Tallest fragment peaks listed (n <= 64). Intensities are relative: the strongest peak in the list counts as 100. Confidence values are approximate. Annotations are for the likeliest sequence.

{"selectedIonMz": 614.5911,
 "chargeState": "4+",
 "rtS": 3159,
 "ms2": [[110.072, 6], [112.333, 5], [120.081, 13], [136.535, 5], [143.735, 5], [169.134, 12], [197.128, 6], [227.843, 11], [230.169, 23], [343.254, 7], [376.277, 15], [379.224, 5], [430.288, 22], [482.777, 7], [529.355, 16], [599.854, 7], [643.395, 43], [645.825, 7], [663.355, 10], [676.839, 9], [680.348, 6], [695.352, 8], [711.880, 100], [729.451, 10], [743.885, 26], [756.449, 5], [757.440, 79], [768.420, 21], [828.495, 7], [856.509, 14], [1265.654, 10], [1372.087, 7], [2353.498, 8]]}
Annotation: y1 at 376.277; y8^2 at 645.825; y9^2 at 695.352; y10^2 at 743.885; b1 at 343.254; b2 at 430.288; b3 at 529.355; b4 at 643.395; b5 at 757.440; b6 at 856.509; y9-CH4SO^2 at 663.355; y10-CH4SO^2 at 711.880; a5 at 729.451; int PV-CO at 169.134; int PV at 197.128; imm F at 120.081; cleaved tag at 230.169
Match: [+229.1629]-ISVNNVLPVFDNLM[+15.9949]QQK[+229.1629] with a sodium ion in place of a proton (+21.982 Da) (unlocalised)
ID confidence: 0.90
Other possibilities: none
Protein's organism: Homo sapiens

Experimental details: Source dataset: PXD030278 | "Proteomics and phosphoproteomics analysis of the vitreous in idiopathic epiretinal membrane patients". The analysed material came from Homo sapiens. The study characterizes the vitreous proteome and phosphoproteome of patients with idiopathic epiretinal membrane, compared with patients with idiopathic macular hole as controls, to find fibrosis-related biomarkers and therapeutic targets. Samples were TMT-labelled and pooled, with parallel reaction monitoring used for verification. Conditions of this sample: material: vitreous humor. Protease for the digest: trypsin. Fragmentation was carried out by HCD, with Orbitrap Exploris 480 as the instrument.